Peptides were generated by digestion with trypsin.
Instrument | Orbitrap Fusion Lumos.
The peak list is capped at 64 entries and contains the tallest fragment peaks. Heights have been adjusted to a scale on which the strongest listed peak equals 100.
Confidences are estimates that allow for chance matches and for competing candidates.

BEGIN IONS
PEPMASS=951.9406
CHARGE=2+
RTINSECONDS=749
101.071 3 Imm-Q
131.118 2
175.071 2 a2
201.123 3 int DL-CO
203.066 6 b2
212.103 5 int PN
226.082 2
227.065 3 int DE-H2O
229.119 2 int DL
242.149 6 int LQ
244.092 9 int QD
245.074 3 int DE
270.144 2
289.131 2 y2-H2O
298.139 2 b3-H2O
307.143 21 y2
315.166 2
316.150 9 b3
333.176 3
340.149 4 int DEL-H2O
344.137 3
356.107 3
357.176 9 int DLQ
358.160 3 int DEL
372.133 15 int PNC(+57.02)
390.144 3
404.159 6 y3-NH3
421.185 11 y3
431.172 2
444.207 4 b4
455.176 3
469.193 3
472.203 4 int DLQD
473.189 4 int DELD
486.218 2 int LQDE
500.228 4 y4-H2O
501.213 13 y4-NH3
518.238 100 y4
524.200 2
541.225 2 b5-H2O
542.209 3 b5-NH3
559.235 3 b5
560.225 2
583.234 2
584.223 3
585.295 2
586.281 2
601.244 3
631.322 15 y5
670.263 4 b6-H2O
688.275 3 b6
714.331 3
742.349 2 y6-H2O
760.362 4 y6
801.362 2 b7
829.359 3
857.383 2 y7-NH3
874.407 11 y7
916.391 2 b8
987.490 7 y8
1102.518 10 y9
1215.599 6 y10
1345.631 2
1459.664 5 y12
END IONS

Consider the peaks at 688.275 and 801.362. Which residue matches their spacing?
Between the peaks lies a gap of 113.087, matching leucine or isoleucine (L/I), for which the residue mass is 113.084.

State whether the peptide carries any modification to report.
Yes. Present: carbamidomethylation on C15.

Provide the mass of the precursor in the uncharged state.
1901.867 Da, from (m/z − 1.00728) × 2.

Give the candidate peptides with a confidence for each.
SDLQDELDINELPNC(+57.02)K (0.99)

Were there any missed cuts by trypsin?
None.